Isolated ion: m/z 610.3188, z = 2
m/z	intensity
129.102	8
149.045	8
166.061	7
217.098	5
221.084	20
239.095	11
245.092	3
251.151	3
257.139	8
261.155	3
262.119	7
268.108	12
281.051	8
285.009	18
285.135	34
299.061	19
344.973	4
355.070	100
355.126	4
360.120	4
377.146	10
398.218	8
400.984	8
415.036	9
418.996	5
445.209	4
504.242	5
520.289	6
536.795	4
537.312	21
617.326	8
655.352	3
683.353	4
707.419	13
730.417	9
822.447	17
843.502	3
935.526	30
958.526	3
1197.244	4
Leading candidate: FNDILLNENK, probability 90%
Modified residues: none
Elemental formula: C54H86N14O18
Monoisotopic mass: 1218.6245 Da
Backbone bonds with an ion: 7 of 9
Order not shown by the fragments: N7-E8, N9-K10
Labelled peaks:
129.102	8	y1-H2O
149.045	8	?
166.061	7	?
217.098	5	?
221.084	20	?
239.095	11	?
245.092	3	b2-NH3
251.151	3	?
257.139	8	?
261.155	3	y2
262.119	7	b2
268.108	12	?
281.051	8	?
285.009	18	?
285.135	34	?
299.061	19	?
344.973	4	?
355.070	100	?
355.126	4	?
360.120	4	b3-NH3
377.146	10	b3
398.218	8	?
400.984	8	?
415.036	9	?
418.996	5	?
445.209	4	?
504.242	5	y4
520.289	6	?
536.795	4	y9²⁺
537.312	21	?
617.326	8	y5
655.352	3	?
683.353	4	?
707.419	13	?
730.417	9	y6
822.447	17	?
843.502	3	y7
935.526	30	?
958.526	3	y8
1197.244	4	?
Apparently also in the isolation window: FHLDGIPPAPR (2+), giving b2 at 285.135; b3 at 398.218; y5 at 537.312; b6 at 683.353; y7 at 707.419; y8 at 822.447

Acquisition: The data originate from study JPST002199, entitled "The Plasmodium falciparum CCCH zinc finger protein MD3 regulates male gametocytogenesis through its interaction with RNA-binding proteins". Sample conditions: organism: Plasmodium falciparum. The peptides come from proteins digested with trypsin. Fragmentation type: HCD.